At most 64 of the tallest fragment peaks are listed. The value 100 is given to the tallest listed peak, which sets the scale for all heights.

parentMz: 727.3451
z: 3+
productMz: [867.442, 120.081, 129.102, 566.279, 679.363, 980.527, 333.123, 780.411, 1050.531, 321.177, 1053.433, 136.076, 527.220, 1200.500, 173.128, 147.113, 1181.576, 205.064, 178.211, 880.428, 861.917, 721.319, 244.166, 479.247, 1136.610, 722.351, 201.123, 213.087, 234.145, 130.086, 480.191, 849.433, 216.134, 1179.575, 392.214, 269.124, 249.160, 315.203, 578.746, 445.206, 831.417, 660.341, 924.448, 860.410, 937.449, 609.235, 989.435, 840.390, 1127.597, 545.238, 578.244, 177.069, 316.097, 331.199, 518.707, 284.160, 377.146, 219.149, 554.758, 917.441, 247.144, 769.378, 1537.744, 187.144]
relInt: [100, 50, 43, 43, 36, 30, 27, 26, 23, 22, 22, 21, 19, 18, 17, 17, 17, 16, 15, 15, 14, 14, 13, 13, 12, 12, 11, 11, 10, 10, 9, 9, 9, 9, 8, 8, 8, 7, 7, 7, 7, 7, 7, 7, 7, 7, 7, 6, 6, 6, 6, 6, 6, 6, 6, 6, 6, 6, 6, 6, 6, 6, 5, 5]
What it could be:
* M[+15.9949]GQFESKNDFISTLSSASSK (99%)
Elemental formula: C92H146N24O35S
Backbone bonds with an ion: 15 of 19
Observed mass: 2179.013 Da
Explained peaks:
- 120.081: Imm-F
- 129.102: y1-H2O
- 130.086: y1-NH3
- 147.113: y1
- 173.128: IS-CO internal
- 177.069: a2
- 201.123: IS internal
- 205.064: b2
- 216.134: y2-H2O
- 234.145: y2
- 269.124: b3-CH4SO
- 316.097: b3-NH3
- 321.177: y3
- 333.123: b3
- 377.146: NDF internal
- 392.214: y4
- 445.206: SKND internal
- 479.247: y5
- 480.191: b4
- 518.707: b9-NH3^2+
- 527.220: b9^2+
- 545.238: b5-CH4SO
- 566.279: y6
- 609.235: b5
- 679.363: y7
- 780.411: y8
- 849.433: y9-H2O
- 867.442: y9
- 924.448: y17^2+
- 980.527: y10
- 989.435: b9-CH4SO
- 1053.433: b9
- 1127.597: y11
- 1200.500: b10

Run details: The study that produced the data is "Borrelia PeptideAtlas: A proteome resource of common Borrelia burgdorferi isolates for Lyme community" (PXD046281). The sample material stems from Borreliella burgdorferi. Sample details: run type: fraction series; strain: B31-5A4; extract: total proteome, high pH reversed-phase fractionation; fraction: fraction 5.